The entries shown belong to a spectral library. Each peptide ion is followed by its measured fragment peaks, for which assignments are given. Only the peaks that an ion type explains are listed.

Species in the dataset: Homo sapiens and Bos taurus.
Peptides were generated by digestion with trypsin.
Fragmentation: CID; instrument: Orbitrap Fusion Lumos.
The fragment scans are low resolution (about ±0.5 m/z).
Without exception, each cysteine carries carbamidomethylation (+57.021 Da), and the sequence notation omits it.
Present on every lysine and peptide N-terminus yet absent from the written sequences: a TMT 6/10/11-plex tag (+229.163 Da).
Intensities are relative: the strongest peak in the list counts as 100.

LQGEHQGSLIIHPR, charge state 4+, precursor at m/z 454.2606
175.11=15 (y1)
205.12=12 (y3 2+)
261.64=13 (y4 2+)
272.16=74 (y2)
318.14=6 (y5 2+)
397.64=19 (b5 2+)
409.19=100 (y3)
410.16=22 (y3 isotope)
446.70=9 (y8 2+)
490.18=6 (b7 2+)
501.74=7 (y9-H2O 2+)
522.27=84 (y4)
523.21=29 (y4 isotope)
524.72=19 (b8-H2O 2+)
533.71=29 (b8 2+)
579.23=8 (y10 2+)
581.24=91 (b9-H2O 2+)
590.22=83 (b9 2+)
635.33=12 (y5)
636.27=7 (y5 isotope)
646.75=95 (b10 2+)
703.28=35 (b11 2+)
794.28=7 (b5)
Reliability: confident

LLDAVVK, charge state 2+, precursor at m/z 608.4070
315.22=8 (a1)
343.20=27 (b1)
376.23=30 (y1)
456.29=20 (b2)
458.26=11 (y2-NH3)
571.33=100 (b3)
572.30=29 (b3 isotope)
574.30=9 (y3)
599.26=13 (parent-H2O 2+)
645.35=87 (y4)
646.39=23 (y4 isotope)
760.37=25 (y5)
761.30=10 (y5 isotope)
873.44=29 (y6)
874.42=15 (y6 isotope)
Reliability: fairly confident

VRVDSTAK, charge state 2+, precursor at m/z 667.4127
376.23=18 (y1)
447.23=6 (y2)
485.31=9 (b2)
556.38=6 (a3)
635.37=100 (y4)
636.36=48 (y4 isotope)
658.12=45 (parent-H2O 2+)
682.29=13 (b4-NH3)
699.37=89 (b4)
700.36=36 (b4 isotope)
750.35=9 (y5)
849.38=9 (y6)
850.34=5 (y6 isotope)
958.41=8 (b7)
959.44=7 (b7 isotope)
Reliability: confident